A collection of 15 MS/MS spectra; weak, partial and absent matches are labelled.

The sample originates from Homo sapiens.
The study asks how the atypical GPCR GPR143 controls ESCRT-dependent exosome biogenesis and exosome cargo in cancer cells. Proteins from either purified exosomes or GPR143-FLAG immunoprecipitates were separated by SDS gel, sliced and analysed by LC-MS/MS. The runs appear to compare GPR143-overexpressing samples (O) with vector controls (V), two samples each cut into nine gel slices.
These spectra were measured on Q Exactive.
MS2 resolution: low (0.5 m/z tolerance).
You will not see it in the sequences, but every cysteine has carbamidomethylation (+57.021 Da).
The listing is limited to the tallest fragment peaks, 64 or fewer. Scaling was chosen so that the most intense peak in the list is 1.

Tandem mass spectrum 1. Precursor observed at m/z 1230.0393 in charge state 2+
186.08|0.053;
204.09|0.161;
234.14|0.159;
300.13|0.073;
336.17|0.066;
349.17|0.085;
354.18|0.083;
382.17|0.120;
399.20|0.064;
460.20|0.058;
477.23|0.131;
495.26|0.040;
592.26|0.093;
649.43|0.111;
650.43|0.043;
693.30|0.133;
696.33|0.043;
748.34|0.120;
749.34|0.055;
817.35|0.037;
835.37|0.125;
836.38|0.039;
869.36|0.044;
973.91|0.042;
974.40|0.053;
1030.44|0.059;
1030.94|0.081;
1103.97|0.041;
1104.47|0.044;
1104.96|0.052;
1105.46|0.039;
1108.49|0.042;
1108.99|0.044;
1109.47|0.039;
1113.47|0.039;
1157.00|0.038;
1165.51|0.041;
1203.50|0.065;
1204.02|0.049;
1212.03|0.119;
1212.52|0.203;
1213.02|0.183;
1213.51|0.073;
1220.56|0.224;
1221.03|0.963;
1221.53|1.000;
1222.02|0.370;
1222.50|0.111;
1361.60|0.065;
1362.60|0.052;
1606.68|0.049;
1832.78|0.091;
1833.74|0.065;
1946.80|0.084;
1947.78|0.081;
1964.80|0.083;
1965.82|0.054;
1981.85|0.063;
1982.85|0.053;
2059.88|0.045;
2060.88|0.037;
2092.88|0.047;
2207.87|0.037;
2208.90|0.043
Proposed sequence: no reliable match
Neutral mass: 2458.064 Da

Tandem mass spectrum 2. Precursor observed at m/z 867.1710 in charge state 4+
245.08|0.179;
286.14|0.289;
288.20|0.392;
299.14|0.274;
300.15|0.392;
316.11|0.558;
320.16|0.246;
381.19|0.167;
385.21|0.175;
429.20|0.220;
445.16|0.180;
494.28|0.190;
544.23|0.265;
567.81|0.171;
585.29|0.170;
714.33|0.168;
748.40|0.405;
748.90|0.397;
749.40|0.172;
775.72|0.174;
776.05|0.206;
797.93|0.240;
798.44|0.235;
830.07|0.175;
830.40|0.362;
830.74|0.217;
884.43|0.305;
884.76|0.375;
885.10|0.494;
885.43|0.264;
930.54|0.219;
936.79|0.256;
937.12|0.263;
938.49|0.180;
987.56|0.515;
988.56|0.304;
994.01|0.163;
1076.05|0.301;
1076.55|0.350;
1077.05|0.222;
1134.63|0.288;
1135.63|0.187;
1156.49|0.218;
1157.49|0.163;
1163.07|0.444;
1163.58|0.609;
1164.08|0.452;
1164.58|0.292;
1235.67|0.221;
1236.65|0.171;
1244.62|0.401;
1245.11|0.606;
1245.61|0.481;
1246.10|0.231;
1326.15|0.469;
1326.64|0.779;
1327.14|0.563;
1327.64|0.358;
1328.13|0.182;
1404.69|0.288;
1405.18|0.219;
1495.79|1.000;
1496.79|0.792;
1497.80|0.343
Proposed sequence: unidentified
Neutral mass: 3464.655 Da

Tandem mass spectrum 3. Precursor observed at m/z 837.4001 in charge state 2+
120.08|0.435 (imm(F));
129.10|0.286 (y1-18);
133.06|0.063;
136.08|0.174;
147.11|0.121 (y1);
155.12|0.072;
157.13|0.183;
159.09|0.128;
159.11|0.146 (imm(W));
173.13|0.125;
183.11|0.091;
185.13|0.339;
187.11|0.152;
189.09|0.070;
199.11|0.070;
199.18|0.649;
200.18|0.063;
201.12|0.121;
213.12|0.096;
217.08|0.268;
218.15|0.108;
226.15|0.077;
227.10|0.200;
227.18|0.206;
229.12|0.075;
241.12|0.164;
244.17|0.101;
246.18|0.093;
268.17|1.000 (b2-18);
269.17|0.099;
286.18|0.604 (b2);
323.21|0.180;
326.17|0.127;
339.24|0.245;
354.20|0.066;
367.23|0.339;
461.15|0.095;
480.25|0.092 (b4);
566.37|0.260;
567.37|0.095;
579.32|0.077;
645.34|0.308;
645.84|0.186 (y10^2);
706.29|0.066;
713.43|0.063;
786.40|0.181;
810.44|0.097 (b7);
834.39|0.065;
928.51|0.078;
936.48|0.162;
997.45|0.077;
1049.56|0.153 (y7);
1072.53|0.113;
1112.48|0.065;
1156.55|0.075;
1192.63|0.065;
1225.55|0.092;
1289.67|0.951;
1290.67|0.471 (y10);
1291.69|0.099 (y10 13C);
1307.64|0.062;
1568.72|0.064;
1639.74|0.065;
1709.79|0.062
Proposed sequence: [+42.0106]-DKPPSGWRFHEM[+15.9949]K selected as M+1
Chance of being right: 99%
Share of listed intensity explained: 32%
Neutral mass: 1672.786 Da (M+1 peak)

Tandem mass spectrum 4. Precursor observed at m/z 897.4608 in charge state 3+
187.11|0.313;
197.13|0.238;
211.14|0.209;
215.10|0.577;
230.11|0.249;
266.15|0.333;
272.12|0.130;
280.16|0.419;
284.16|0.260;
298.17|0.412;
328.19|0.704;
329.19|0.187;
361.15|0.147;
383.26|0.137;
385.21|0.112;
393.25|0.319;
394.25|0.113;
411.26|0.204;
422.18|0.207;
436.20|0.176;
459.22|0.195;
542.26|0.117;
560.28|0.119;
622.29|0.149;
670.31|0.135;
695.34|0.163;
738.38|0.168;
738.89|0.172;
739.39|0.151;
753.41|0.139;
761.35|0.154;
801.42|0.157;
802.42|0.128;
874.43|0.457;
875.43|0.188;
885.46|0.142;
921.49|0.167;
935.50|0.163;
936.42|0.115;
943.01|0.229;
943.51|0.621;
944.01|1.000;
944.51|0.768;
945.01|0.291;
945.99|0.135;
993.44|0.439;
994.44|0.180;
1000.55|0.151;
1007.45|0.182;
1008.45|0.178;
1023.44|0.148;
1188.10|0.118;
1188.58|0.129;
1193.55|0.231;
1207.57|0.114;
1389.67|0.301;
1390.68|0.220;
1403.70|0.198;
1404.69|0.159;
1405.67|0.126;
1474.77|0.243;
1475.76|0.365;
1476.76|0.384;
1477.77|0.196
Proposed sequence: no peptide assigned
Neutral mass: 2689.361 Da

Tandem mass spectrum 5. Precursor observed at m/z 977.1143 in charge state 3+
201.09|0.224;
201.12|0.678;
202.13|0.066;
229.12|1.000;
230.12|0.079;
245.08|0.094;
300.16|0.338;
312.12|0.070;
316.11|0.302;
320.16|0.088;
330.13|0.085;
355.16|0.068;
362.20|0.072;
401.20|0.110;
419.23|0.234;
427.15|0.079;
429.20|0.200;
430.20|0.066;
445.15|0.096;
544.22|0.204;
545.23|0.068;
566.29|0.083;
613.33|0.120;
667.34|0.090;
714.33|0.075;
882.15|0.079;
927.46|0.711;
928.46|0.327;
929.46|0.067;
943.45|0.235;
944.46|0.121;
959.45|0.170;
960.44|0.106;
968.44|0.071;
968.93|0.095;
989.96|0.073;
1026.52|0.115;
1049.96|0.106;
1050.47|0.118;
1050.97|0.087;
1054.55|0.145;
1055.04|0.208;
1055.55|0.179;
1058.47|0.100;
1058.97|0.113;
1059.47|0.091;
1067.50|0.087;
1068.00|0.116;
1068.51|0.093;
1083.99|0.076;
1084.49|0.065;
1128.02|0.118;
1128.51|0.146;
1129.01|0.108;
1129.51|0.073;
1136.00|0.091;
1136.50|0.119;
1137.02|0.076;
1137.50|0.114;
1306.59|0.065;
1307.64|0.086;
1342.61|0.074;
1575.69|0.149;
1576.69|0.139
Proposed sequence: no confident match
Neutral mass: 2928.321 Da

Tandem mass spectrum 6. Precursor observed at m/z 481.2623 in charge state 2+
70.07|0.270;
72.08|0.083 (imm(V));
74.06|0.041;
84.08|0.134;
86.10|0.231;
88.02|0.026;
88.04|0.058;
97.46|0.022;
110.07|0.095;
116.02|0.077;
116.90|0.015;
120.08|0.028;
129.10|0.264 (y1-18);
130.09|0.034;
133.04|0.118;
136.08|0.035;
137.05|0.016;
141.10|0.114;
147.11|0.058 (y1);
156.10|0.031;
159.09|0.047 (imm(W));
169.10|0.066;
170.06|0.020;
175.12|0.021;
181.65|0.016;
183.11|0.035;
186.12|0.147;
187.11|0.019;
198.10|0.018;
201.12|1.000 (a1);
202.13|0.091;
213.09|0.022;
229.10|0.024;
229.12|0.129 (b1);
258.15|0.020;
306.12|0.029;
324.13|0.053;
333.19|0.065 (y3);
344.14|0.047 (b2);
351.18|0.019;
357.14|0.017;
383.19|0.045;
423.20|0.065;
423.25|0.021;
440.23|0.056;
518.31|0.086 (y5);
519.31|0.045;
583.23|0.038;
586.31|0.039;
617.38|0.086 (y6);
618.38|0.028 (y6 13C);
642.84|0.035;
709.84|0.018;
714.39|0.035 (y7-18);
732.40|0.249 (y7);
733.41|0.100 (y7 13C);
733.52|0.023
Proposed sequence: [+42.0106]-WDVKGSVK selected as M+1
Chance of being right: 99%
Share of listed intensity explained: 49%
Neutral mass: 960.510 Da (M+1 peak)

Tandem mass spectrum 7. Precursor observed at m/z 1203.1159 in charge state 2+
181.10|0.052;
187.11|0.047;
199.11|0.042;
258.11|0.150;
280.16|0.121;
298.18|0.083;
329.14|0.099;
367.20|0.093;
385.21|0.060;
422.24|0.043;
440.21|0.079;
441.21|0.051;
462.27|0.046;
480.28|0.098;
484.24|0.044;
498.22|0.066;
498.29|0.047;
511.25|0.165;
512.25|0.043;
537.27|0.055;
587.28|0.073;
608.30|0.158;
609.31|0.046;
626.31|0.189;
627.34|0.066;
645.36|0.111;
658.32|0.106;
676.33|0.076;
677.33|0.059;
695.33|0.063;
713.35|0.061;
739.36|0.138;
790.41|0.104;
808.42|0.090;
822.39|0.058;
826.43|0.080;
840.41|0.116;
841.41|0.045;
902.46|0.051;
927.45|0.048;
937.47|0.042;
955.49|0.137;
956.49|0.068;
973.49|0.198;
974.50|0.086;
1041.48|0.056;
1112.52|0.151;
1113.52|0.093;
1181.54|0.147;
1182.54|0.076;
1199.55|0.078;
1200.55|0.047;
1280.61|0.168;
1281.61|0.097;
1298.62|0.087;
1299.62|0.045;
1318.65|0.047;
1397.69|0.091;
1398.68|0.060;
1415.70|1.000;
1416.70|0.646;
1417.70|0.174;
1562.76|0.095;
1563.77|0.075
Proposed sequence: no confident match
Neutral mass: 2404.217 Da

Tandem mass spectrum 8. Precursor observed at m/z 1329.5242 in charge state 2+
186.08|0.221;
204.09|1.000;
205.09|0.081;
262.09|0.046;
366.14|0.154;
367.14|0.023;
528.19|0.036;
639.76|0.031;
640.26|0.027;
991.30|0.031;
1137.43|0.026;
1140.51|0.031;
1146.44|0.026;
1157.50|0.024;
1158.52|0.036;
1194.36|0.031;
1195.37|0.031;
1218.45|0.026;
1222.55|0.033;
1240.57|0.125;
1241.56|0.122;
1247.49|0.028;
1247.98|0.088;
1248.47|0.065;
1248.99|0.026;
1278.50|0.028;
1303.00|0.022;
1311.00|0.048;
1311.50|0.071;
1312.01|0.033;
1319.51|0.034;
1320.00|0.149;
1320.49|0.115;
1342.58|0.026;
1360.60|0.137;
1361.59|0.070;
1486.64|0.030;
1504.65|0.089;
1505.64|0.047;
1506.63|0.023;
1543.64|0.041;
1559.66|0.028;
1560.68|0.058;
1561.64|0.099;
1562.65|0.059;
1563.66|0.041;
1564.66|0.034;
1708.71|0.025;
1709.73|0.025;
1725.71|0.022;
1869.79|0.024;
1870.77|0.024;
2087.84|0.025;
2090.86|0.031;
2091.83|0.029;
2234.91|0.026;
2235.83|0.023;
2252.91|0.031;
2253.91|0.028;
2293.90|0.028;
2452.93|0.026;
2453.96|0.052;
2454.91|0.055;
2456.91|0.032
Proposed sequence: unassigned
Neutral mass: 2657.034 Da

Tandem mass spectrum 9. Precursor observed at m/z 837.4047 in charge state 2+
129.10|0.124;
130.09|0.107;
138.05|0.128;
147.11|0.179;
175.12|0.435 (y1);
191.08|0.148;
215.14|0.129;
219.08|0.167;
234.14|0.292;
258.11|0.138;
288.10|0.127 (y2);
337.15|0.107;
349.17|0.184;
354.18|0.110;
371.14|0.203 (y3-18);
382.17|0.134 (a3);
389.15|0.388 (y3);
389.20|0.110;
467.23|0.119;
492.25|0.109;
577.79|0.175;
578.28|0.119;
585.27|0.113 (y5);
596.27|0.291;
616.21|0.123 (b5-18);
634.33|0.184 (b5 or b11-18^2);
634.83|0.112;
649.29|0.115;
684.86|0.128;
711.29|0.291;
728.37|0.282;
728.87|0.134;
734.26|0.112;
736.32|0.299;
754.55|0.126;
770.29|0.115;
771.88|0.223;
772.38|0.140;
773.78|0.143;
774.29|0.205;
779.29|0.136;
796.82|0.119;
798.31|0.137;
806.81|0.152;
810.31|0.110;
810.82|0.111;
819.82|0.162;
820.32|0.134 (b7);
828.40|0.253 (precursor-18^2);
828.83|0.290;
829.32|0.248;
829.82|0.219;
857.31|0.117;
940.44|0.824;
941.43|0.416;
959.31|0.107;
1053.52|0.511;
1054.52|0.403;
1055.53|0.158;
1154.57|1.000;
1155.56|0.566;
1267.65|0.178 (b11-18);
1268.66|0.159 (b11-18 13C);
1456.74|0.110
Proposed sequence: [+42.0106]-ST[+79.9663]VS[+79.9663]GVSLRPVTIR
Chance of being right: 45%
Competing matches: [+42.0106]-S[+79.9663]T[+79.9663]VSGVSLRPVTIR, probability 35%; [+42.0106]-S[+79.9663]TVS[+79.9663]GVSLRPVTIR, probability 15%
Neutral mass: 1672.795 Da

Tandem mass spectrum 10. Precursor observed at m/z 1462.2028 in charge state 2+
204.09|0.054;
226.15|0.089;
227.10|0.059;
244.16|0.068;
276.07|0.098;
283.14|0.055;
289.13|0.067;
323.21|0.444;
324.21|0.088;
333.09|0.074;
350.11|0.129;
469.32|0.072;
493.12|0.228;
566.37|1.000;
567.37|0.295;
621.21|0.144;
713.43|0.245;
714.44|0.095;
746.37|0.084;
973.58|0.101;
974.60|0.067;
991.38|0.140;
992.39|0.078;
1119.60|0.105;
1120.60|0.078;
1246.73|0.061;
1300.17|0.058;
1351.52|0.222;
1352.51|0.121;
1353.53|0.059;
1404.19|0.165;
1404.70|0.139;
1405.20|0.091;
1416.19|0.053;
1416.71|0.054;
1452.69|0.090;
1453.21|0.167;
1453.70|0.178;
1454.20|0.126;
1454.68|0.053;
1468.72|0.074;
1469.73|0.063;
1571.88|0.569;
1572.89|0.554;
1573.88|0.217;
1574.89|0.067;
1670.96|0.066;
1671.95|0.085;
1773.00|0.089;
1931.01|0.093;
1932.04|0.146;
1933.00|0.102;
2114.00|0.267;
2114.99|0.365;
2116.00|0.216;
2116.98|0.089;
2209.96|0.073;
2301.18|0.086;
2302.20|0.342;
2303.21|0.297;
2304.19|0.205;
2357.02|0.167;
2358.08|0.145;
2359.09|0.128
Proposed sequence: none found
Neutral mass: 2922.391 Da

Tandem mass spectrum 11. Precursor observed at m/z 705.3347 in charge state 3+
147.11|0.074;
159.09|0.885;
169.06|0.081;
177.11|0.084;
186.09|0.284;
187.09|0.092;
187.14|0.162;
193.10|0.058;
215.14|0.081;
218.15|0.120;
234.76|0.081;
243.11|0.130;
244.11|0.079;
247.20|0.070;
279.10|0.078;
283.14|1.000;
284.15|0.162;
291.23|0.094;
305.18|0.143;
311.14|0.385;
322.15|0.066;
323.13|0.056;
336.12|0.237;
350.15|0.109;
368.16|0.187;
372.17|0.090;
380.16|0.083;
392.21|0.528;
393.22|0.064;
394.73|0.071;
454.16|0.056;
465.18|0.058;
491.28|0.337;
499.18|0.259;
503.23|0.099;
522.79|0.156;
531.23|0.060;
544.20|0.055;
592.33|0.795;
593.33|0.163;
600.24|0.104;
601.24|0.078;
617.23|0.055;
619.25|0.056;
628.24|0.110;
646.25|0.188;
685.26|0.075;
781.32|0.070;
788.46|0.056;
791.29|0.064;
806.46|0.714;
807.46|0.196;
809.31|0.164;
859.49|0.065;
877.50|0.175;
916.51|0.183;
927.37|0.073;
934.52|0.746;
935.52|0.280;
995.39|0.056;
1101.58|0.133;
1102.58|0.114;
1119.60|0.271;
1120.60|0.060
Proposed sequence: no peptide assigned
Neutral mass: 2112.982 Da

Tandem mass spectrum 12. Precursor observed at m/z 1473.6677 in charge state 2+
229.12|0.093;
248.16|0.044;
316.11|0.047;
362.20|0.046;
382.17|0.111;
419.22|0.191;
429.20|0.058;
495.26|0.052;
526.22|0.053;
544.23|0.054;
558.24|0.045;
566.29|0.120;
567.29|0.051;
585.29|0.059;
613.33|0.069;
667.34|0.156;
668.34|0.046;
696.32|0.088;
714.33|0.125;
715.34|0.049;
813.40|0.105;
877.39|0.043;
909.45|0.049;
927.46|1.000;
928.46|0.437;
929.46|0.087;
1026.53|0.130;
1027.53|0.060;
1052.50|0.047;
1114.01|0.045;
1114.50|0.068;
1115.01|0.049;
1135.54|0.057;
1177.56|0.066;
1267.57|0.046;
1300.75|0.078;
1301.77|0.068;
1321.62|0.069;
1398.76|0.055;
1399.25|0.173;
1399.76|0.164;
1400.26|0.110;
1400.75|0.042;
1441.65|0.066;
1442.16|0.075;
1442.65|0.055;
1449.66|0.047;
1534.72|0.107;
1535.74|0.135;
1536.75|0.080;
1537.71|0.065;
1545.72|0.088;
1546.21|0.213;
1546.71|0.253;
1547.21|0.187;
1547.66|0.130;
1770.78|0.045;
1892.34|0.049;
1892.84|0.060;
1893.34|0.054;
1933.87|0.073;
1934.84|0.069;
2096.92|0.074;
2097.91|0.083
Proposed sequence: unassigned
Neutral mass: 2945.321 Da

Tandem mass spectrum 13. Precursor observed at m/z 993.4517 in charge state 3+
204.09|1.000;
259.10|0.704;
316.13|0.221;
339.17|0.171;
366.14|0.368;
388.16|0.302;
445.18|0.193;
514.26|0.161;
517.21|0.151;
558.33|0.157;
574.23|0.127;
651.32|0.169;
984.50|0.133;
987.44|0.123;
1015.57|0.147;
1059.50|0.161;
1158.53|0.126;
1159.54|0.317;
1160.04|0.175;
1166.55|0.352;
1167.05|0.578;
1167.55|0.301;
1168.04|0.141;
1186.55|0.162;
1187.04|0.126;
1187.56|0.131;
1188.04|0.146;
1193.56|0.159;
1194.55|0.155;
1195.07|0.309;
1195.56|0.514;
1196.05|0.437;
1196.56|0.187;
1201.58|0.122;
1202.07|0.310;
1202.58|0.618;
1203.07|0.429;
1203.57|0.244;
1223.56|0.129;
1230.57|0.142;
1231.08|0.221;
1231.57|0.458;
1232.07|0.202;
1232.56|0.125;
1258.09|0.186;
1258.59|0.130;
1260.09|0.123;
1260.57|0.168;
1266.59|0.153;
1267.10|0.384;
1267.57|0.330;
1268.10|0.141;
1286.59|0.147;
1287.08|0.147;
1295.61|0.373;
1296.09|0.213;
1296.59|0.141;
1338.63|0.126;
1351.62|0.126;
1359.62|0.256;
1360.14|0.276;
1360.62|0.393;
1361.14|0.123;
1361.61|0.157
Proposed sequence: no peptide assigned
Neutral mass: 2977.333 Da

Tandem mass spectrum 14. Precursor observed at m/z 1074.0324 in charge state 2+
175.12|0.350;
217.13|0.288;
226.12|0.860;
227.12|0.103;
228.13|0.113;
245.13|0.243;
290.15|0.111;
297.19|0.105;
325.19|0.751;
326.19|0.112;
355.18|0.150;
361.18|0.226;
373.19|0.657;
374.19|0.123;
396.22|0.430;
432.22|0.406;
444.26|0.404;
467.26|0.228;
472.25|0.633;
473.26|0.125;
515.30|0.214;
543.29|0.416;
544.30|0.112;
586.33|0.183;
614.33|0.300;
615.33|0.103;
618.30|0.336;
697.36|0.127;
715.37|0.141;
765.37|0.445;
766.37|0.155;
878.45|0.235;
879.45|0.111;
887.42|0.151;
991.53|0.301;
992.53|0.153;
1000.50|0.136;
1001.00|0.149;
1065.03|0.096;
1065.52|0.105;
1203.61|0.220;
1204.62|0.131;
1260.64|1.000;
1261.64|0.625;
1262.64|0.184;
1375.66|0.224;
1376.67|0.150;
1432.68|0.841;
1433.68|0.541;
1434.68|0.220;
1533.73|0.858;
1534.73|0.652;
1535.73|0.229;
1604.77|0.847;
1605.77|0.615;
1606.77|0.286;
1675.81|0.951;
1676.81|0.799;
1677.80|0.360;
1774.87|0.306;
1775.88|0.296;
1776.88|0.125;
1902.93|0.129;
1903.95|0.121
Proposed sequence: unidentified
Neutral mass: 2146.050 Da

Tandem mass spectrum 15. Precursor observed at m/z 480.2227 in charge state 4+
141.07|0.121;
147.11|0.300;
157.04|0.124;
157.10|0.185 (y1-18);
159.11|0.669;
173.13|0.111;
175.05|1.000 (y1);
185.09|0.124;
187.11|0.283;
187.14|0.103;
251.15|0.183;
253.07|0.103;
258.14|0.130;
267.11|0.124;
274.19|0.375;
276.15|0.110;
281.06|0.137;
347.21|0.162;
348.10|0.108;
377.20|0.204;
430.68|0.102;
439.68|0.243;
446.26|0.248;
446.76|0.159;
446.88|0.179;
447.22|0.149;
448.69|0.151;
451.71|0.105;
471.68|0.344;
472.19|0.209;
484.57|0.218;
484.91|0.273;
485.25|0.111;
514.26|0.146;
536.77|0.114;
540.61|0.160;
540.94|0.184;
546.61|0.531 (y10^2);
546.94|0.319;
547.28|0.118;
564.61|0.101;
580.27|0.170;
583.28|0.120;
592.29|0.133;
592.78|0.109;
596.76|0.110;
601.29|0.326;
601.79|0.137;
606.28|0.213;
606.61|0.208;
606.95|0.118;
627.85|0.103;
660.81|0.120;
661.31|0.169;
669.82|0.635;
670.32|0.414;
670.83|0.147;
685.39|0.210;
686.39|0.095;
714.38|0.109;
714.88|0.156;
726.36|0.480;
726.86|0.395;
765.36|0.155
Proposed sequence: [+42.0106]-KGY[+79.9663]QQVMAATHTAFSR
Chance of being right: 30%
Competing matches: [+42.0106]-KGYQQVMAATHT[+79.9663]AFSR, probability 10%; [+42.0106]-KGYQQVMAATHTAFS[+79.9663]R, probability 5%
Neutral mass: 1916.862 Da